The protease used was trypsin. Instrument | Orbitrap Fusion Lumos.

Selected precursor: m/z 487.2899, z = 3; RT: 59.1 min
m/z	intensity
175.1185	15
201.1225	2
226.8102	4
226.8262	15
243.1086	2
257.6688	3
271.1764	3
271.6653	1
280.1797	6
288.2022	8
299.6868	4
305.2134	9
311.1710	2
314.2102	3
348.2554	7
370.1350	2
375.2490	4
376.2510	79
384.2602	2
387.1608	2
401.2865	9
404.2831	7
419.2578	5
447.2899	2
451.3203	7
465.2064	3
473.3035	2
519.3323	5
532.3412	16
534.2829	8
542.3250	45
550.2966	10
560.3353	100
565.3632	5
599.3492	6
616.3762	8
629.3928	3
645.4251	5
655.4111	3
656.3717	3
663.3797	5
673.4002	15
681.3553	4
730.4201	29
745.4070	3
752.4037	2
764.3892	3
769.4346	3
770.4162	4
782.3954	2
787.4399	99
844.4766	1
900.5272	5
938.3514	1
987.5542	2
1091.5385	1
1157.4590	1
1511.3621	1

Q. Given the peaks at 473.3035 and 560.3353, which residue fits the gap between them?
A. Spacing 87.0318 -> serine (S), residue mass 87.0320.

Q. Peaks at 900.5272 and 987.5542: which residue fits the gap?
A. Observed 87.0270, residue mass 87.0320, matched to serine (S).

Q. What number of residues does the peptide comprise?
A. 12 residues in total.

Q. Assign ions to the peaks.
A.
- 175.1185: y1
- 201.1225: int(SI)
- 243.1086: int(GGQ)
- 271.1764: y2-NH3
- 288.2022: y2
- 299.6868: y5-H2O++
- 305.2134: tag ion
- 348.2554: a1
- 376.2510: b1
- 384.2602: y3-NH3
- 401.2865: y3
- 473.3035: b2
- 532.3412: a3
- 542.3250: b3-H2O
- 560.3353: b3
- 599.3492: y5-NH3
- 616.3762: y5
- 655.4111: b4-H2O
- 656.3717: y6-NH3
- 673.4002: y6
- 730.4201: y7
- 769.4346: y8-H2O
- 770.4162: y8-NH3
- 787.4399: y8
- 844.4766: b7
- 900.5272: y9
- 987.5542: y10

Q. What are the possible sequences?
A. [+304.2071]-APSIGGGQSLIR (secure)

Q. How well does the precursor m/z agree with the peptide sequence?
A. The expected m/z is 487.2899, making the error 0.0 ppm.

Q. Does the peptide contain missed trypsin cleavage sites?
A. It has none.

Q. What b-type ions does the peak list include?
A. b1, b2, b3 and b7.